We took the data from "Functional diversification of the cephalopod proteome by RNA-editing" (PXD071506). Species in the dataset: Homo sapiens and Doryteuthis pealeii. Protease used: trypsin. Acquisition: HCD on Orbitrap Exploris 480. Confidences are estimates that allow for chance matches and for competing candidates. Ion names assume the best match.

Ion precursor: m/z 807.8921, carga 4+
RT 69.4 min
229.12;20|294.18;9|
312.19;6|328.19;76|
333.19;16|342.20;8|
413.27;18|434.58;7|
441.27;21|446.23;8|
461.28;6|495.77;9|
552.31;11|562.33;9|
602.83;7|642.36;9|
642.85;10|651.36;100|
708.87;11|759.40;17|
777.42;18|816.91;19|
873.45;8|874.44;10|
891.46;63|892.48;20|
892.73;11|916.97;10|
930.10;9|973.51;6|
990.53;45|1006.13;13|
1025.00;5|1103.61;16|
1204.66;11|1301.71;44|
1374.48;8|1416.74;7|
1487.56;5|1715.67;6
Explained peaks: 333.19 y_3 | 461.28 y_4 | 562.33 y_5 | 777.42 y_7 | 891.46 y_8 | 446.23 y_8++ | 990.53 y_9 | 495.77 y_9++ | 1103.61 y_10 | 552.31 y_10++ | 1204.66 y_11 | 602.83 y_11++ | 1301.71 y_12 | 651.36 y_12++ | 434.58 y_12+++ | 1416.74 y_13 | 708.87 y_13++ | 759.40 y_14++ | 816.91 y_15++ | 873.45 y_16++ | 916.97 y_17++ | 1025.00 y_19++ | 930.10 y_24+++ | 1006.13 y_26+++ | 328.19 b_3 | 441.27 b_4 | 874.44 y_8-NH3 | 973.51 y_9-NH3 | 642.36 y_12-H2O++ | 642.85 y_12-NH3++ | 413.27 a_4 | 229.12 int(DI) | 294.18 int(PTL-H2O) | 312.19 int(PTL) | 342.20 int(DII)
Rank 1: LVDIIC[Cysteinyl]EKM[Oxidation]SESLDTDPTLVNSQTKGTR - 0.80
Precursor neutral mass: 3227.539 Da